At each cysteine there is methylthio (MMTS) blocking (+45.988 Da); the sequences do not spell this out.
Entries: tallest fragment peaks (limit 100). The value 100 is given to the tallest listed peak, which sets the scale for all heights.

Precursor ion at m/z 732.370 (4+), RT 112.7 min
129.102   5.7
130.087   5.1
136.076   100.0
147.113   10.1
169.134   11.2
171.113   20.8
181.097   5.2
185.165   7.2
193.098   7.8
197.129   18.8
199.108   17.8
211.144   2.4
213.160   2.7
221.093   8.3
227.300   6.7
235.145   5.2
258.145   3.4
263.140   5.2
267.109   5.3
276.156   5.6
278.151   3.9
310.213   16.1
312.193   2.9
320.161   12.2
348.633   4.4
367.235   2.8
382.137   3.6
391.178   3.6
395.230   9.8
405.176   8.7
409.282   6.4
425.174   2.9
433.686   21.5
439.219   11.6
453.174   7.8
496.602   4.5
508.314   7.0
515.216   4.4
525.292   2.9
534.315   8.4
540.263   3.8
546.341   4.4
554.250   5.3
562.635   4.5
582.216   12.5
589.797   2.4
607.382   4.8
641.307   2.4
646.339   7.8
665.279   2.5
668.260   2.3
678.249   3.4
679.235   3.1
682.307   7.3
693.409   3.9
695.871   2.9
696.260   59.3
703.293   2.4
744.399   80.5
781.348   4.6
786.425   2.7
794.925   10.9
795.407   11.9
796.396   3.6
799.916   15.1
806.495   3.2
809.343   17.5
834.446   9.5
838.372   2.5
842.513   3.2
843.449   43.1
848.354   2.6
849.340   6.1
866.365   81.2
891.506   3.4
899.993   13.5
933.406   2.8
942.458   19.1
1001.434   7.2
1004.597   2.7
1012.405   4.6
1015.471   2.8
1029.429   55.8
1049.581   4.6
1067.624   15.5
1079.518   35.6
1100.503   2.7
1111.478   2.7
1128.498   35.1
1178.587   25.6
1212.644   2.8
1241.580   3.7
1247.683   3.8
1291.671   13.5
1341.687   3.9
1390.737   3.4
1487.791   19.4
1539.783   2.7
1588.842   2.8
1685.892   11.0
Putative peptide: HEDAENIGYVIPTPVIVHFIQDYEK (confidence 99%)
Modified residues: none
Molecular formula: C135H200N32O41
Intensity explained: 90%
Cleavages seen: 22 of 24
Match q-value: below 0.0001
Observed mass: 2925.451 Da
Interpreted peaks: 129.102 (y(1)-H2O), 130.087 (y(1)-NH3), 136.076 (Y immonium), 147.113 (y(1)), 169.134 (internal PV-CO), 171.113 (internal IG), 181.097 (internal PT-H2O), 185.165 (internal VI-CO), 193.098 (internal GY-CO), 197.129 (internal PV), 199.108 (internal PT), 211.144 (internal IP), 213.160 (internal VI), 221.093 (internal GY), 235.145 (internal YV-CO), 258.145 (y(2)-H2O), 263.140 (internal YV), 267.109 (b(2)), 276.156 (y(2)), 310.213 (internal VIP), 312.193 (internal IPT), 320.161 (internal GYV), 348.633 (b(6)++), 382.137 (b(3)), 395.230 (internal PTPV), 405.176 (b(7)++), 409.282 (internal PVIV), 425.174 (b(8)-NH3++), 433.686 (b(8)++), 439.219 (y(3)), 453.174 (b(4)), 496.602 (y(12)+++), 508.314 (internal PTPVI), 515.216 (b(9)++), 540.263 (y(8)++), 546.341 (internal PVIVH), 554.250 (y(4)), 562.635 (y(14)+++), 582.216 (b(5)), 589.797 (y(9)++), 607.382 (internal PTPVIV), 646.339 (y(10)++), 665.279 (y(5)-NH3), 668.260 (a(6)), 678.249 (b(6)-H2O), 679.235 (b(6)-NH3), 682.307 (y(5)), 693.409 (internal PVIVHF), 695.871 (y(11)++), 696.260 (b(6)), 744.399 (y(12)++), 781.348 (a(7)), 794.925 (y(13)++), 809.343 (b(7)), 834.446 (y(14)-H2O++), 838.372 (a(8)), 843.449 (y(14)++), 848.354 (b(8)-H2O), 849.340 (b(8)-NH3), 866.365 (b(8)), 899.993 (y(15)++), 942.458 (y(7)), 1001.434 (a(9)), 1012.405 (b(9)-NH3), 1029.429 (b(9)), 1079.518 (y(8)), 1100.503 (a(10)), 1111.478 (b(10)-NH3), 1128.498 (b(10)), 1178.587 (y(9)), 1241.580 (b(11)), 1291.671 (y(10)), 1390.737 (y(11)), 1487.791 (y(12)), 1588.842 (y(13)), 1685.892 (y(14))

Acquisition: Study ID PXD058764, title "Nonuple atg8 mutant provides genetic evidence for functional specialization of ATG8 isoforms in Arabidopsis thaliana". The material is from Arabidopsis thaliana. Experimental condition: strain: Col-0; material: seedlings, 7-day-old; extract: streptavidin pull-down of biotinylated proteins, on-bead trypsin digest. The protease here was trypsin. The spectra come from Orbitrap Exploris 480, and fragmentation was by HCD.